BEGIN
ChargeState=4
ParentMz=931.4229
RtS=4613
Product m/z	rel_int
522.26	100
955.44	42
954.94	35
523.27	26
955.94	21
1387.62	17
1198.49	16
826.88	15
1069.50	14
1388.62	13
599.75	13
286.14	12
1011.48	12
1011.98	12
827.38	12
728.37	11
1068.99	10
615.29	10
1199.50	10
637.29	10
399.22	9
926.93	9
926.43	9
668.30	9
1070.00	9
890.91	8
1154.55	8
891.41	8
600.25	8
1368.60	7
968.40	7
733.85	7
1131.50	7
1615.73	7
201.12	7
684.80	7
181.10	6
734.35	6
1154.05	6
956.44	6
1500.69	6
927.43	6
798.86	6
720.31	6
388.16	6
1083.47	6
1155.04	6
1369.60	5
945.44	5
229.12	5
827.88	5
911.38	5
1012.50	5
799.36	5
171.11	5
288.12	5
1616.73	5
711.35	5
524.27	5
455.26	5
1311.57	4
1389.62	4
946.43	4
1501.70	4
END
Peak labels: no ion series assigned
Ranked matches: no confident match
Neutral mass: 3721.662 Da

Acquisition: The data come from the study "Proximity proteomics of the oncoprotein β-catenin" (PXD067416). Sample organism: Homo sapiens. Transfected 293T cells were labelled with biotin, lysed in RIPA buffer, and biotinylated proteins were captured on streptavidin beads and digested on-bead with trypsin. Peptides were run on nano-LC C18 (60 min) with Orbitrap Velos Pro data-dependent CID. Experimental condition: strain: HEK293T; material: cells, streptavidin pull-down of biotinylated proteins; treatment: biotin; dose: 500 µM biotin; time: 0.5 h biotin labelling; medium: DMEM with 10% fetal bovine serum. The proteins were cleaved with trypsin. Instrument: LTQ Orbitrap Velos (fragmentation by HCD). Fragments were measured at unit resolution, so match them within 0.5 m/z.